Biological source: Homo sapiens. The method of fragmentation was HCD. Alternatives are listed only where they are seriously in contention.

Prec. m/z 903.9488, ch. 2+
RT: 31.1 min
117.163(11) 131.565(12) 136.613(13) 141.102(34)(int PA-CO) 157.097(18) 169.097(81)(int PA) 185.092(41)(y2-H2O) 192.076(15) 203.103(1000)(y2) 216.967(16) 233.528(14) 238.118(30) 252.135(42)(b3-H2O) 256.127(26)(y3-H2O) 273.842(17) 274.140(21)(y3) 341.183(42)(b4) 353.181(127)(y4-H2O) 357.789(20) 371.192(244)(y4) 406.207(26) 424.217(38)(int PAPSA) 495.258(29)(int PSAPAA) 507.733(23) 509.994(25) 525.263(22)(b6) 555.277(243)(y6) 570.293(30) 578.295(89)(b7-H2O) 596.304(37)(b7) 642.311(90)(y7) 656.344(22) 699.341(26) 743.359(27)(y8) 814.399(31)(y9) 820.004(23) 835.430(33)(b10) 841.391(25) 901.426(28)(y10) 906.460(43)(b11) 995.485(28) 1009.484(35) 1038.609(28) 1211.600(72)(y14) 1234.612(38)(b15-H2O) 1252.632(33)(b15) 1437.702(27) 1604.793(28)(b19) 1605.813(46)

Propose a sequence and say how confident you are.
- ATPAPSAPAAASATSPSPAPS (prob. 99%)

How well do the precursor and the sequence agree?
Theory gives m/z 903.9471; the error is then +1.9 ppm.

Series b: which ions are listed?
b4, b6, b7, b10, b11, b15 and b19.